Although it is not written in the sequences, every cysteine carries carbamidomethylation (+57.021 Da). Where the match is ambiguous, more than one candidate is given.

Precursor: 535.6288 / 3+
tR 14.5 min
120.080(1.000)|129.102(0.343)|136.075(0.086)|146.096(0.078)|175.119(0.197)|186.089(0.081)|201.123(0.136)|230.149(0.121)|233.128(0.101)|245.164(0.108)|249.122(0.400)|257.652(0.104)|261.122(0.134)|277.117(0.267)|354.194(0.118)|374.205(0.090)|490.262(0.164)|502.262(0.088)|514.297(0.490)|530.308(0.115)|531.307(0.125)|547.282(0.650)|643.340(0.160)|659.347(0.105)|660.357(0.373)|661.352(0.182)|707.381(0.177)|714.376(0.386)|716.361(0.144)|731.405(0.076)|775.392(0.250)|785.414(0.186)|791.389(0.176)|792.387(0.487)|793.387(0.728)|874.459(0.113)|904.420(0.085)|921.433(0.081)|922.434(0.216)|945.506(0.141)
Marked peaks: 175.119 -> y1 +R; 514.297 -> y4 +PLE; 257.652 -> y4(2+); 643.340 -> y5 +E; 714.376 -> y6 +A; 785.414 -> y7 +A; 707.381 -> b6; 354.194 -> b6(2+); 945.506 -> b9-NH3
Candidates, best first:
- IQHTVQLAAEPLER (prob. 90%)
PTMs: none
Calculated monoisotopic mass: 1603.8682 Da
Error: -2.3 ppm
Explained intensity: 22%
Backbone bonds with an ion: 6 of 13
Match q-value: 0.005
Protein's organism: Canis lupus
Neutral mass: 1603.865 Da
Residues whose order the peaks leave open: I1-Q6, P11-E13
Probably mixed in: TKPYIQVDIGGGQTK, charge 3, m/z 535.63; its peaks: 230.149 -> b2; 490.262 -> b4; 547.282 -> y6; 731.405 -> b6; 775.392 -> y8; 874.459 -> y9

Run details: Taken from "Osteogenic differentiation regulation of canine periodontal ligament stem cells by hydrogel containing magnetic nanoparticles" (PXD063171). The sample was prepared from Canis lupus lupus. The sample: material: periodontal ligament stem cells. Digestion protease: trypsin. Data acquired on Q Exactive.